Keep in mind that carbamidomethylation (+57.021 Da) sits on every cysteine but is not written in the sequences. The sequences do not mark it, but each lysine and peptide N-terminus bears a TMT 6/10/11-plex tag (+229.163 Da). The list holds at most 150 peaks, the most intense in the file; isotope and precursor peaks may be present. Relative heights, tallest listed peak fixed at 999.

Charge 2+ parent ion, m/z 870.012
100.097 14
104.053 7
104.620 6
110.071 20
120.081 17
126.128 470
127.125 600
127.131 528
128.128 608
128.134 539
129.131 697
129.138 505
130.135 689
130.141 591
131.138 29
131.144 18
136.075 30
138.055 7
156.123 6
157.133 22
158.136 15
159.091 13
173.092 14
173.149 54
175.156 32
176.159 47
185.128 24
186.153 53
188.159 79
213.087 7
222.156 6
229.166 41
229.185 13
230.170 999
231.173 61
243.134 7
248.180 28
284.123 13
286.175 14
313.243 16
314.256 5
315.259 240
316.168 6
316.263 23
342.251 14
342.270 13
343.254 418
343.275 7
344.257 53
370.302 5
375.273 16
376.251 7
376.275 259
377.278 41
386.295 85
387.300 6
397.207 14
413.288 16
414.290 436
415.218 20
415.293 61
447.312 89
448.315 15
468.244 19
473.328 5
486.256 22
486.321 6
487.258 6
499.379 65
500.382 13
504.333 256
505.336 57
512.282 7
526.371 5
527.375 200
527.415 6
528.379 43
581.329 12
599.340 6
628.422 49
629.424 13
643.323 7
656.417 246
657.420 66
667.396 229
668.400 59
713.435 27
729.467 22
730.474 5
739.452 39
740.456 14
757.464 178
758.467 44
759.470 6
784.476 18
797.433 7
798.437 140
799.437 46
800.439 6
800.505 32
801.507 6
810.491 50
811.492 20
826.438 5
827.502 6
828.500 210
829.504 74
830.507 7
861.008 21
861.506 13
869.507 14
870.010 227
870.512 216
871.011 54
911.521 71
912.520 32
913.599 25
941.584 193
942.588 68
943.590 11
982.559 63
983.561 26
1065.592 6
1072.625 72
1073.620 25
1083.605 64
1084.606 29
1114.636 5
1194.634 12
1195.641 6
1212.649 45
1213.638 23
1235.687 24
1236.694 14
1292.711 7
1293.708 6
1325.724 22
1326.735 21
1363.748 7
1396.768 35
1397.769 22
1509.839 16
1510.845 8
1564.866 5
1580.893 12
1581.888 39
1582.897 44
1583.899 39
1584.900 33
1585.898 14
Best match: LALETALMYGAK [almost certain]
Mods: only the fixed ones
Elemental formula: C74[13C]8H137N15[15N]2O21S
Theoretical neutral mass: 1738.0105 Da
Intensity explained: 92%
Backbone bonds with an ion: 11 of 11
From protein: Coagulation factor XIII A chain (F13A1, P00488)
Residues: 493-504
Protein's organism: Homo sapiens
Precursor neutral mass: 1738.009 Da
Order taken from the database: none
Fragment matches: 376.275 [y1]; 447.312 [y2]; 504.333 [y3]; 667.396 [y4]; 798.437 [y5]; 911.521 [y6]; 982.559 [y7]; 1083.605 [y8]; 1212.649 [y9]; 1325.724 [y10]; 1396.768 [y11]; 343.254 [b1]; 414.290 [b2]; 527.375 [b3]; 656.417 [b4]; 757.464 [b5]; 828.500 [b6]; 941.584 [b7]; 1072.625 [b8]; 1235.687 [b9]; 1292.711 [b10]; 1363.748 [b11]; 486.321 [y3-H2O]; 1065.592 [y8-H2O]; 1194.634 [y9-H2O]; 739.452 [b5-H2O]; 810.491 [b6-H2O]; 315.259 [a1]; 386.295 [a2]; 499.379 [a3]; 628.422 [a4]; 729.467 [a5]; 800.505 [a6]; 861.008 [prec-H2O++]; 870.010 [prec++]; 157.133 [AL-CO internal]; 173.092 [TA internal]; 185.128 [AL internal]; 243.134 [LE internal]; 286.175 [TAL internal]; 316.168 [ALM internal]; 415.218 [ALET internal]; 104.053 [immonium M]; 136.075 [immonium Y]; 230.170 [tag ion]; 126.128 [reporter ion]; 127.125 [reporter ion]; 127.131 [reporter ion]; 128.128 [reporter ion]; 128.134 [reporter ion]; 129.131 [reporter ion]; 129.138 [reporter ion]; 130.135 [reporter ion]; 130.141 [reporter ion]; 131.138 [reporter ion]; 131.144 [reporter ion]; 231.173 [tag ion isotope]; 316.263 [a1 isotope]; 344.257 [b1 isotope]; 377.278 [y1 isotope]; 387.300 [a2 isotope]; 415.293 [b2 isotope]; 448.315 [y2 isotope]; 500.382 [a3 isotope]; 505.336 [y3 isotope]; 528.379 [b3 isotope]; 629.424 [a4 isotope]; 657.420 [b4 isotope]; 668.400 [y4 isotope]; 730.474 [a5 isotope]; 740.456 [b5-H2O isotope]; 758.467 [b5 isotope]; 759.470 [b5 2nd isotope]; 799.437 [y5 isotope]; 800.439 [y5 2nd isotope]; 801.507 [a6 isotope]; 811.492 [b6-H2O isotope]; 829.504 [b6 isotope]; 830.507 [b6 2nd isotope]; 861.506 [prec-H2O++ isotope]; 870.512 [prec++ isotope]; 871.011 [prec++ 2nd isotope]; 912.520 [y6 isotope]; 942.588 [b7 isotope]; 943.590 [b7 2nd isotope]; 983.561 [y7 isotope]; 1073.620 [b8 isotope]; 1084.606 [y8 isotope]; 1195.641 [y9-H2O isotope]; 1236.694 [b9 isotope]; 1293.708 [b10 isotope]; 1326.735 [y10 isotope]; 1397.769 [y11 isotope]

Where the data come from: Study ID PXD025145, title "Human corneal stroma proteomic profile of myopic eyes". The sample was obtained from Homo sapiens. Conditions of this sample: run type: fraction series; material: corneal stroma tissue (surgical lenticule); clinical group: myopia; tmt channels: low myopia (3 pools) and high myopia (3 pools); fraction: fraction 14. Protein digestion was performed with trypsin. Measured on Q Exactive (HCD).